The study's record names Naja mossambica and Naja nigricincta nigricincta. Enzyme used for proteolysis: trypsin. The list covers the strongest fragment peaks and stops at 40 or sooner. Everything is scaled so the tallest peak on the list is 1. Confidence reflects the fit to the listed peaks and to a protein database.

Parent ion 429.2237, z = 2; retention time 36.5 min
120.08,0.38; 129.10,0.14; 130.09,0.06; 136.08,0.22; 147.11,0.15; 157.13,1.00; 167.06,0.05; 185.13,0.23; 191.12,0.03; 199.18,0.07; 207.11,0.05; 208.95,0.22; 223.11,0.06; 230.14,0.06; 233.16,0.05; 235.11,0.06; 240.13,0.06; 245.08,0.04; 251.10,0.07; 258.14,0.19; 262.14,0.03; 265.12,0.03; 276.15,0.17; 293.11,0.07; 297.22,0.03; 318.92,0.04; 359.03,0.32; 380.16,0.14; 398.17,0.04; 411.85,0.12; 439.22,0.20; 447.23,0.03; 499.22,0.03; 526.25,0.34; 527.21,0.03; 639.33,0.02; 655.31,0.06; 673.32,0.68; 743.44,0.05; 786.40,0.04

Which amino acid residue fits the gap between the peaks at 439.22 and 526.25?
The observed gap, 87.03, agrees with the residue mass of serine (S), 87.03.

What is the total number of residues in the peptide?
Length: 7 residues.

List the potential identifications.
ALFSYEK
Match probability: 99%

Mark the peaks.
120.08,immonium F
129.10,y1-H2O
130.09,y1-NH3
136.08,immonium Y
147.11,y1
157.13,a2
185.13,b2
207.11,int FS-CO
223.11,int SY-CO
235.11,int FS
251.10,int SY
258.14,y2-H2O
265.12,int YE-CO
276.15,y2
293.11,int YE
380.16,int FSY-H2O
398.17,int FSY
439.22,y3
526.25,y4
527.21,int FSYE
655.31,y5-H2O
673.32,y5
786.40,y6

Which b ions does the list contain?
b2.

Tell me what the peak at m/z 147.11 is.
The ion y1 accounts for m/z 147.11: the last residue (K), charge 1+.

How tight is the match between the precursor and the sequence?
theoretical_mz=429.2238; error=-0.3 ppm.